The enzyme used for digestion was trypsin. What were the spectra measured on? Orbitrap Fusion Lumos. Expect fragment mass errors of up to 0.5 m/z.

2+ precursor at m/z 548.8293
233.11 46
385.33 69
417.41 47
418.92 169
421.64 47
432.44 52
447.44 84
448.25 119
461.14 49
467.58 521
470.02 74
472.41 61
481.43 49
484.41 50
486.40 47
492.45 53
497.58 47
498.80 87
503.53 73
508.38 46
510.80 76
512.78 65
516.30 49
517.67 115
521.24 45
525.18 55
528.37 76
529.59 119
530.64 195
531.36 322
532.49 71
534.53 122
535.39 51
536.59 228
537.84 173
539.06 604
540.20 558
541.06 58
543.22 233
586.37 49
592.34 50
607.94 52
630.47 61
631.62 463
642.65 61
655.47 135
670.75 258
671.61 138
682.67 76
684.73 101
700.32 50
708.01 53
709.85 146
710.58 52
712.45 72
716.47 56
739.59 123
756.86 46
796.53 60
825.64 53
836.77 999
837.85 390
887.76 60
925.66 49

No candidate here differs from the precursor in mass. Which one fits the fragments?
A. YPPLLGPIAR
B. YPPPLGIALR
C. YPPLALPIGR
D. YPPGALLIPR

Option D.

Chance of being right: 99%
Annotation:
385.33  y(3)
418.92  y(8) 2+
467.58  y(9) 2+
481.43  y(4)-NH3
486.40  b(5)
498.80  y(4)
682.67  y(6)
712.45  b(7)
739.59  y(7)
825.64  b(8)
836.77  y(8)
837.85  y(8) 13C